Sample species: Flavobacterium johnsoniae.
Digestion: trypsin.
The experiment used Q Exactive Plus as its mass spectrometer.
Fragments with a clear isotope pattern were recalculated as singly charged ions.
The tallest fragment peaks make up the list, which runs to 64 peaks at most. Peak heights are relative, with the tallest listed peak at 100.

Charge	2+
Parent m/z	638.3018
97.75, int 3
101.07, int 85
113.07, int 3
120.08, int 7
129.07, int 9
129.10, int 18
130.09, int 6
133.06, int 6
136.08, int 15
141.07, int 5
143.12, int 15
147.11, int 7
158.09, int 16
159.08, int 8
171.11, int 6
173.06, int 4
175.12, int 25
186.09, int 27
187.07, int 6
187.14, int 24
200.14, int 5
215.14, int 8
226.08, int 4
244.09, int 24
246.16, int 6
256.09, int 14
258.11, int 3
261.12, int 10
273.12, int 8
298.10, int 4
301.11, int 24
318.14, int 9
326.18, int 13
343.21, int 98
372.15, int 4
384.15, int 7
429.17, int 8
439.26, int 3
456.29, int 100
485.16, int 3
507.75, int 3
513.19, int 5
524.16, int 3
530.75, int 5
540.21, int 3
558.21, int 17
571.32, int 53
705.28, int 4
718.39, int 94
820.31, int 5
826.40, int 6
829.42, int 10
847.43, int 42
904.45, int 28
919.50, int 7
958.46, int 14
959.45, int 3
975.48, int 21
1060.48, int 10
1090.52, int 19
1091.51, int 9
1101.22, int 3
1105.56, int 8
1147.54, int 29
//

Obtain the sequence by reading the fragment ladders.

The precursor, m/z 638.3018 with charge state 2+, has neutral mass 1274.589 Da.

y series | from C-terminus | start H2O + H+ (19.018):
y1 175.12: +156.10 = R
y2 246.16: +71.04 = A
y3 343.21: +97.05 = P
y4 456.29: +113.08 = L/I
y5 571.32: +115.03 = D
y6 718.39: +147.07 = F
y7 847.43: +129.04 = E
y8 975.48: +128.05 = Q
y9 1090.52: +115.04 = D
y10 1147.54: +57.02 = G
MH+ exceeds the last y ion by 128.06, corresponding to A with the terminal +57.02

Start at 1.007 (a proton) and follow the b series from the N-terminus:
b1 129.07: +128.06 = A with the terminal +57.02
b2 186.09: +57.02 = G
b3 301.11: +115.02 = D
b4 429.17: +128.06 = Q
b5 558.21: +129.04 = E
b6 705.28: +147.07 = F
b7 820.31: +115.03 = D

The matching peptide is (cam)-AGDQEFDLPAR; 1274.589 Da is its calculated mass. Telling L from I takes more than these masses.

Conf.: probable, 90%
Matched peaks:
175.12,y1
246.16,y2
343.21,y3
456.29,y4
571.32,y5
718.39,y6
847.43,y7
975.48,y8
1090.52,y9
1147.54,y10
129.07,b1
186.09,b2
301.11,b3
429.17,b4
558.21,b5
705.28,b6
820.31,b7
326.18,y3-17
439.26,y4-17
829.42,y7-18
958.46,y8-17
540.21,b5-18
101.07,a1
158.09,a2
273.12,a3
173.06,internal-GD
244.09,internal-DQ
258.11,internal-QE
120.08,immonium F